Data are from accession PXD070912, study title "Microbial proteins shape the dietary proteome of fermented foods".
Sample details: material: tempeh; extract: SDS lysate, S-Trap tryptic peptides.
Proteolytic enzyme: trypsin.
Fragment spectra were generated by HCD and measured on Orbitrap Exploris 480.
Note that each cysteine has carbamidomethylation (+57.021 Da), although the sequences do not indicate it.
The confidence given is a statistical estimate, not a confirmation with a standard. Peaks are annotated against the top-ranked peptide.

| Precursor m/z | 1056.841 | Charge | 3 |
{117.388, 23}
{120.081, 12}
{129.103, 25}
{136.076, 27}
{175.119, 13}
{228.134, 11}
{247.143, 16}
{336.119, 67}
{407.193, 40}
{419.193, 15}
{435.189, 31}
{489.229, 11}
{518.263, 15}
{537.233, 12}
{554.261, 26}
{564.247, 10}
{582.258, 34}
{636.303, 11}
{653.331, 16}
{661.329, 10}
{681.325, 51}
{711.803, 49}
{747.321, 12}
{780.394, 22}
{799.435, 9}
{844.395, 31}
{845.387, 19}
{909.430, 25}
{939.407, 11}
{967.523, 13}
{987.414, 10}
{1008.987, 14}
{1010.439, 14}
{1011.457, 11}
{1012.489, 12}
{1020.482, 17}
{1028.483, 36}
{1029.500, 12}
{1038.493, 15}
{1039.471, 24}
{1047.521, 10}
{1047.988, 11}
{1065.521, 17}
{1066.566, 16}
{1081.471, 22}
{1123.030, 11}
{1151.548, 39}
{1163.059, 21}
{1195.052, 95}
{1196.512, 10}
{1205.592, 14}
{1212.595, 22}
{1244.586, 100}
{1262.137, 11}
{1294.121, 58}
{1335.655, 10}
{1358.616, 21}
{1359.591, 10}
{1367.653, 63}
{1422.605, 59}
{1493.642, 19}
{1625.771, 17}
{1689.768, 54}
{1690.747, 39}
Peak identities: 1244.586 = y24²⁺ | 1195.052 = y23²⁺ | 336.119 = b3 | 1367.653 = y26²⁺ | 1422.605 = y13 | 1294.121 = y25²⁺ | 1689.768 = y16 | 681.325 = b6 | 711.803 = y13²⁺ | 407.193 = a4 | 1151.548 = y22²⁺ | 582.258 = b5 | 435.189 = b4 | 136.076 = Imm-Y | 554.261 = a5 | 909.430 = y17²⁺ | 1039.471 = b10 | 780.394 = b7 | 1081.471 = y10 | 1212.595 = y24-CH4SO²⁺ | 1163.059 = y23-CH4SO²⁺ | 845.387 = y16²⁺ | 1493.642 = y14 | 1065.521 = y20²⁺ | 1625.771 = y16-CH4SO | 653.331 = a6 | 247.143 = internal-VF | 419.193 = internal-GDVF | 1008.987 = y19²⁺ | 1010.439 = y9 | 1205.592 = b12-H2O | 175.119 = y1 | 120.081 = Imm-F | 747.321 = y14²⁺ | 939.407 = y8 | 1123.030 = y21²⁺ | 1262.137 = y25-CH4SO²⁺ | 564.247 = b5-H2O | 1196.512 = y11 | 661.329 = y6
Match: YGDVFVVSGDLAQKPVAPEDAAMM(+15.99)QSAEAR
Probability correct: 0.60
Close rivals: YGDVFVVSGDLAQKPVAPEDAAM(+15.99)MQSAEAR 0.35
Same sequence; the site is what is uncertain.